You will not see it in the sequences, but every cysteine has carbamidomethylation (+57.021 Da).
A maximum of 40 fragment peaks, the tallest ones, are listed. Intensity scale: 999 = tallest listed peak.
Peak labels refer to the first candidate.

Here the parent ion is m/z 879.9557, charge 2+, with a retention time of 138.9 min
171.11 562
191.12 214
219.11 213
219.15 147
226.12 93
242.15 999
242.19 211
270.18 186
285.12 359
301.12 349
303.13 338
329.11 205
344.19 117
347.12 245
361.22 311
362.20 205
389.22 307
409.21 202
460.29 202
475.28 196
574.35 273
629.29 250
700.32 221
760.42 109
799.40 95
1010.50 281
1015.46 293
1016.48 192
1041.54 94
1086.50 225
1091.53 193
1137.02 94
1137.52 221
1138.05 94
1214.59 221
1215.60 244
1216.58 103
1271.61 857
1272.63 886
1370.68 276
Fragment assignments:
- y4, 362.20
- y5, 475.28
- y6, 574.35
- y8, 760.42
- y10, 1010.50
- y12, 1214.59
- y13, 1271.61
- y14, 1370.68
- b2, 171.11
- b3, 242.15
- b4, 389.22
- y4-18, 344.19
- a4, 361.22
- AF-28 internal, 191.12
- AF internal, 219.11
- VLG internal, 270.18
- y12 13C, 1215.60
- y13 13C, 1272.63
Likeliest peptide: GLAFVGGFSYADVLGSAK (secure)
Modified residues: none
Chemical formula: C82H123N19O24
Monoisotopic mass: 1757.8988 Da
Mass error: -1.1 ppm
Matched intensity: 59%
Cleavages seen: 10 of 17
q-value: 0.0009
Precursor neutral mass: 1757.897 Da

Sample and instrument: Enzyme: trypsin. Mass spectrometer: Q Exactive.